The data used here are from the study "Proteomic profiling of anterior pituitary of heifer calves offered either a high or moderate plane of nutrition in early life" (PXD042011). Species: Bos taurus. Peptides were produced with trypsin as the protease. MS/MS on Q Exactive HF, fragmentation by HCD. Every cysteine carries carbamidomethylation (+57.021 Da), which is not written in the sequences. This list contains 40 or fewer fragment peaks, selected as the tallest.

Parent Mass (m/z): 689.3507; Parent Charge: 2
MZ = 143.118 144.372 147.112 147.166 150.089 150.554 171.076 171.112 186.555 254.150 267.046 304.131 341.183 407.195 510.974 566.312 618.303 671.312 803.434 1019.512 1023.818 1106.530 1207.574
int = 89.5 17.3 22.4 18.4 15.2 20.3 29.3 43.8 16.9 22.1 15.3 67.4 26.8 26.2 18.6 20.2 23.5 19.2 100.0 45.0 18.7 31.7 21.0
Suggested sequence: GLTSSEPVSIMEK [very high]
Elemental formula: C58H100N14O22S | Mass error: +0.8 ppm | Bond coverage: 6 of 12 | Source protein: Collagen alpha-1(XII) chain (COL12A1, F1N401) | Residues: 409-421 | Taxon: Bos taurus | Observed mass: 1376.687 Da | Residues the ladder does not order: G1-L2, S5-E6, P7-I10, M11-E12
Assigned peaks:
143.118: a2
147.112: y1
171.112: b2
254.150: b3-H2O
341.183: b4-H2O
407.195: y3
803.434: y7
1019.512: y9
1106.530: y10
1207.574: y11